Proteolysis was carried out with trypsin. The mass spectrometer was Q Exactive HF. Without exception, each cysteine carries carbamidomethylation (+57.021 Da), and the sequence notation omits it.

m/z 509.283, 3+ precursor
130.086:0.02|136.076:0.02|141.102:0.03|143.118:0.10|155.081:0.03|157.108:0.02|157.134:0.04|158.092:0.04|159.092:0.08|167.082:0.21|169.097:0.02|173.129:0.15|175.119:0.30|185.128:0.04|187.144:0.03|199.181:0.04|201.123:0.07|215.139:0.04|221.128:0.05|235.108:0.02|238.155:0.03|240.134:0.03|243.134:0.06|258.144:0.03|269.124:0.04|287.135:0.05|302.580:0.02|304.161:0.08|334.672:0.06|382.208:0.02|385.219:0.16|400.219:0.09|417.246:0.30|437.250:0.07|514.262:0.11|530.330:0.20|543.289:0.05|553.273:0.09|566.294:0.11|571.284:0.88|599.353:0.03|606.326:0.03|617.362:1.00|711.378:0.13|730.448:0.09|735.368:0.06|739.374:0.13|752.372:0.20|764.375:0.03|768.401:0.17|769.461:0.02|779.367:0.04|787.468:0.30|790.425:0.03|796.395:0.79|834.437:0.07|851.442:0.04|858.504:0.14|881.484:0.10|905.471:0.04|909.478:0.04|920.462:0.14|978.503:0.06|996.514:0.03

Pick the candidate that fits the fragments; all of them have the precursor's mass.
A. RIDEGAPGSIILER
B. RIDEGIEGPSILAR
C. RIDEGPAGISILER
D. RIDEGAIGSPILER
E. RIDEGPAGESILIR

Answer: C
Matched b and y ions: 12 for A, 4 for B, 16 for C, 8 for D and 10 for E.

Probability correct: 99%
Peak identities: 141.102 [int(PA-28)] | 155.081 [int(GP)] | 157.108 [y1-18] | 158.092 [y1-17] | 169.097 [int(PA)] | 173.129 [int(IS-28)] | 175.119 [y1] | 201.123 [int(IS)] | 215.139 [int(LE-28)] | 240.134 [int(GIS-18)] | 243.134 [int(LE)] | 258.144 [int(GIS)] | 287.135 [y2-17] | 304.161 [y2] | 334.672 [b6^2+] | 385.219 [b3] | 400.219 [y3-17] | 417.246 [y3] | 514.262 [b4] | 530.330 [y4] | 543.289 [a5] | 553.273 [b5-18] | 571.284 [b5] | 599.353 [y5-18] | 617.362 [y5] | 711.378 [a7] | 730.448 [y6] | 739.374 [b7] | 768.401 [a8] | 769.461 [y7-18] | 779.367 [b8-17] | 787.468 [y7] | 796.395 [b8] | 858.504 [y8] | 881.484 [a9] | 909.478 [b9] | 978.503 [b10-18] | 996.514 [b10]